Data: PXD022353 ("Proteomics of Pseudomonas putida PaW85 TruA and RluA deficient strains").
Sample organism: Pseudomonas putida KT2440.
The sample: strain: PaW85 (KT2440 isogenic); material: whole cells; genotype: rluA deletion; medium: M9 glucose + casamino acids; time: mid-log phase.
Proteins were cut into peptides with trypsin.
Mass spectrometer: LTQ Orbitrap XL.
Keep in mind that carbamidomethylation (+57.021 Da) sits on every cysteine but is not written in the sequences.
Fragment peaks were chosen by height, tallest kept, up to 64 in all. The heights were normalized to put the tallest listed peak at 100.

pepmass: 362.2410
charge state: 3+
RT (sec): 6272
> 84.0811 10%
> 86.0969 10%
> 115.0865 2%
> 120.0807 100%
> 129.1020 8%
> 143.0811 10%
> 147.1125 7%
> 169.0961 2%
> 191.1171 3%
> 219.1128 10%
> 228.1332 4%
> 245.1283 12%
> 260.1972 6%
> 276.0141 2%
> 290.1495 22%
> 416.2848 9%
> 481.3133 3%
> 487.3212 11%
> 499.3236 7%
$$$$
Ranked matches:
* KLVASVAGVLK (almost certain, 99%)
Molecular formula: C50H93N13O13
Theoretical neutral mass: 1083.7016 Da
Precursor error: -0.4 ppm
Share of listed intensity explained: 31%
Bond coverage: 5 of 10
Taxon: Pseudomonas putida
Measured neutral mass: 1083.701 Da
Residues the ladder does not order: K1-S5, G8-V9
Matched peaks:
147.1125  y1
260.1972  y2
416.2848  y4
487.3212  y5
499.3236  b5
129.1020  y1-H2O
481.3133  b5-H2O
228.1332  VAG internal
84.0811  immonium K-NH3
86.0969  immonium L/I